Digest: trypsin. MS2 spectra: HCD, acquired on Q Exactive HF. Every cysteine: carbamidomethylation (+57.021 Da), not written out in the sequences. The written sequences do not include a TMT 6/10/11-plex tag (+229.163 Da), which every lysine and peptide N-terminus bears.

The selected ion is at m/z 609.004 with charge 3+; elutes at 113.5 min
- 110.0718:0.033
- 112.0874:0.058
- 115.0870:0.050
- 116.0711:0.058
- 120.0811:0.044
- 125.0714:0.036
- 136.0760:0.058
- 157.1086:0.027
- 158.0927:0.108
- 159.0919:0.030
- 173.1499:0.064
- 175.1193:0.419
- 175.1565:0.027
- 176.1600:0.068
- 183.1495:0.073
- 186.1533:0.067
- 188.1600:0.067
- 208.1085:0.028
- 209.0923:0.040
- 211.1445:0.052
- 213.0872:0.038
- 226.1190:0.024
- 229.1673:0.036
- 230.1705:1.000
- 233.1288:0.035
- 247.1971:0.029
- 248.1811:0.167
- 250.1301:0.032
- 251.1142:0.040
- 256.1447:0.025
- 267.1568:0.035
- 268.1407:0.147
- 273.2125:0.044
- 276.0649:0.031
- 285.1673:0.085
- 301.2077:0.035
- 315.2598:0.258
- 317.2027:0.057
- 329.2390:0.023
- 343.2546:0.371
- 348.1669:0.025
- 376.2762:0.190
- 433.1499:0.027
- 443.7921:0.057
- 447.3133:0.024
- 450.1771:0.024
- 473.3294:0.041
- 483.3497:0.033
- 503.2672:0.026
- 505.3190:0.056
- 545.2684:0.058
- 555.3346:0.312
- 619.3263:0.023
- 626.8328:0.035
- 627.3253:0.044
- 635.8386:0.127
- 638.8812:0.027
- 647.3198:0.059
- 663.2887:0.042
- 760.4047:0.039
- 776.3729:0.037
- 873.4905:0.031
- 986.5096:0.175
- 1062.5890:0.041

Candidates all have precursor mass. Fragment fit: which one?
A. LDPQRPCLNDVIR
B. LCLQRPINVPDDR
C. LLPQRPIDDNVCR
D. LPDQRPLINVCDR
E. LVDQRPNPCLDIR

LPDQRPLINVCDR, listed as D. A count of matched b and y ions gives 5 for A, 2 for B, 3 for C, 9 for D and 2 for E.

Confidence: very strong
Peak assignments: 175.1193 = y1; 450.1771 = y3; 663.2887 = y5; 776.3729 = y6; 986.5096 = y8; 635.8386 = y10^2+; 343.2546 = b1; 555.3346 = b3; 638.8812 = b9^2+; 157.1086 = y1-H2O; 158.0927 = y1-NH3; 433.1499 = y3-NH3; 626.8328 = y10-H2O^2+; 627.3253 = y10-NH3^2+; 315.2598 = a1; 112.0874 = Imm-R-NH3; 230.1705 = intact tag